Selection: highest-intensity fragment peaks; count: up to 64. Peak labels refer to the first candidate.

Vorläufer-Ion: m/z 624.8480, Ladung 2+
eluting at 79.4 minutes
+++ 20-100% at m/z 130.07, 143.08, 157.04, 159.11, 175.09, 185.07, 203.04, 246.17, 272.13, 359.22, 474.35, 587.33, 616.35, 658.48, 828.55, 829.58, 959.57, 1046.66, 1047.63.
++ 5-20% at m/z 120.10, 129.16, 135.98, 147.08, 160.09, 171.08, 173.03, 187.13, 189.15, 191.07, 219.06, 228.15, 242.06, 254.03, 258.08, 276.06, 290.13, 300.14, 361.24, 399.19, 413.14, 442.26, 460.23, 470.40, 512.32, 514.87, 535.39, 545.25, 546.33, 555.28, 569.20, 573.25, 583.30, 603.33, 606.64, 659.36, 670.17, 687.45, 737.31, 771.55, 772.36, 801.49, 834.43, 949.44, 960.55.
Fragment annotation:
  147.08 y1
  246.17 y2
  359.22 y3
  474.35 y4
  587.33 y5
  658.48 y6
  771.55 y7
  828.55 y8
  959.57 y9
  1046.66 y10
  203.04 b2
  290.13 b3
  129.16 y1-H2O
  130.07 y1-NH3
  228.15 y2-H2O
  185.07 b2-H2O
  272.13 b3-H2O
  460.23 b5-H2O
  573.25 b6-H2O
  175.09 a2
  659.36 y6 isotope
  829.58 y8 isotope
  960.55 y9 isotope
  1047.63 y10 isotope
Proposed peptides: {"TTSMGIAIDLVK": "99%"}
Molecular formula: C54H97N13O18S
Monoisotopic mass: 1247.6795 Da
Mass error: +1.5 ppm
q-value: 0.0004
Order taken from the database: none

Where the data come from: Organisms in this study: Rhizobium sp. Leaf68 and Sphingomonas sp. Leaf257. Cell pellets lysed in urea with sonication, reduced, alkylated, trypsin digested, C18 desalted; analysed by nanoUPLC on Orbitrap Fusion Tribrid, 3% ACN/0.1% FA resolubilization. The protein sample was treated with trypsin for digestion. Acquired on Orbitrap Fusion with HCD. Expect fragment mass errors of up to 0.5 m/z.